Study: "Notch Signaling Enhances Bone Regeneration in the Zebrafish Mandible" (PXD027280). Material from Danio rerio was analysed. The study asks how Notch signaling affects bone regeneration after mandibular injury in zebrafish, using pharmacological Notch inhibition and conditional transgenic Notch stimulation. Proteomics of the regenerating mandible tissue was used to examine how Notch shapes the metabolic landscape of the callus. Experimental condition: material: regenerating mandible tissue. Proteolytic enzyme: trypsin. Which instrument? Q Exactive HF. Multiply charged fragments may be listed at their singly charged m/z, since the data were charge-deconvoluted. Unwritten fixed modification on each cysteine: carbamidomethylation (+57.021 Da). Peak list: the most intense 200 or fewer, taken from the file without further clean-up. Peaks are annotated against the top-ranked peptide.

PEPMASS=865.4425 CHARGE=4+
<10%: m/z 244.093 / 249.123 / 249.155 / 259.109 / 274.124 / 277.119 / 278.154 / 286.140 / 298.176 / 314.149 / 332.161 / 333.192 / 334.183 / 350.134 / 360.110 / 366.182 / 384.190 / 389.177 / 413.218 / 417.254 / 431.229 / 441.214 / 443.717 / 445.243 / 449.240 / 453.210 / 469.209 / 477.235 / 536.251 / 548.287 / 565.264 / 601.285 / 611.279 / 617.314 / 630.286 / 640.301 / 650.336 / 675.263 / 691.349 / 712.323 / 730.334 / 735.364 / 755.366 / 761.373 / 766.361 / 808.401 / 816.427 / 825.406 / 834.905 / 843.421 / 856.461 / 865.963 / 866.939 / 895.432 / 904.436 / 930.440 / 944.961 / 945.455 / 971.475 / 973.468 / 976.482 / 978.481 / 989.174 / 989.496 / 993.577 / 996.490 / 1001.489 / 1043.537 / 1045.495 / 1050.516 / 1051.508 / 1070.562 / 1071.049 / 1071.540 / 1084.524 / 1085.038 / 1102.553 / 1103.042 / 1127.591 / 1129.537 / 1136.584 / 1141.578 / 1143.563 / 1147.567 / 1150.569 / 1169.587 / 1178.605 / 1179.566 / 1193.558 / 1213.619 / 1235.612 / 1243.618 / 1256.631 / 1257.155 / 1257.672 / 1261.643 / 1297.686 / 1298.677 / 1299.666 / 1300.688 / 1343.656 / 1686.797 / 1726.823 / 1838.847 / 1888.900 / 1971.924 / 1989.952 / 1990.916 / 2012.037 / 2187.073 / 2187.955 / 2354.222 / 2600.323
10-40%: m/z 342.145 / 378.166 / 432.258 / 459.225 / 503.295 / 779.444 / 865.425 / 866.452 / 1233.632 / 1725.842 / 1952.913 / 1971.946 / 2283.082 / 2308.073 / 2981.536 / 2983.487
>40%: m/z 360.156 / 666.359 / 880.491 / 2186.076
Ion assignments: 333.192 (y3) | 432.258 (y4) | 503.295 (y5) | 666.359 (y6) | 779.444 (y7) | 880.491 (y8) | 993.577 (y9) | 1257.672 (y11) | 843.421 (y15++) | 2012.037 (y18) | 1070.562 (y19++) | 2354.222 (y21) | 277.119 (b2) | 378.166 (b3) | 477.235 (b4) | 834.905 (y15-NH3++) | 259.109 (b2-H2O) | 360.156 (b3-H2O) | 459.225 (b4-H2O) | 249.123 (a2) | 449.240 (a4) | 298.176 (int(TVP)) | 384.190 (int(PGTQ)) | 445.243 (int(FTVP))
Candidate sequences:
1. EFTVPGTQSSATIQGLRPDTDYTITLYAVTGR [99%]
PTMs: none
Molecular formula: C152H240N40O52
Theoretical neutral mass: 3457.7365 Da
Share of listed intensity explained: 44%
Source protein: Fibronectin (fn1b, A2CEW3)
Taxon: Danio rerio
Residues whose order the peaks leave open: E1-F2, P5-A11, T12-I13, G15-R17, P18-D21, Y22-T23, T30-R32